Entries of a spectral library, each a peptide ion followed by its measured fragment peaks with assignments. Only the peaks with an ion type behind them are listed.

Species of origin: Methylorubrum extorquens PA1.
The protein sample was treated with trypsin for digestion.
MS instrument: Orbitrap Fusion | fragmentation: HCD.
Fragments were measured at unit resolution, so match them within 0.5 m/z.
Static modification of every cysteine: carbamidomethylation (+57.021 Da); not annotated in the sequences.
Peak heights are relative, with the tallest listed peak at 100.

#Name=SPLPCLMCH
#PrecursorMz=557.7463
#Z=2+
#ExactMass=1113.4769
m/z Intensity ion
156.12 23 y1
157.04 44 a2
185.15 56 b2
280.13 10 b3-H2O
298.19 27 b3
316.06 22 y2
409.25 95 y6 2+
447.20 10 y3
465.74 11 y7 2+
560.29 8 y4
720.34 11 y5
817.36 100 y6
818.34 24 y6 iso1
930.50 7 y7
$$$$
Confidence: very strong

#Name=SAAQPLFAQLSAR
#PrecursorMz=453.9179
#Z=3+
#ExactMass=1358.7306
m/z Intensity ion
120.21 62 imm(F)
131.18 22 a2
159.00 31 b2
175.10 66 y1
284.83 18 b6 2+
287.88 28 y5 2+
333.09 31 y3
358.18 37 b4 or b7 2+
446.34 72 y4
447.43 28 y4 iso1
502.17 50 y9 2+
565.69 100 y10 2+
574.46 42 y5
628.04 21 y12-H2O 2+
645.44 28 y6
792.61 35 y7
$$$$
Confidence: very strong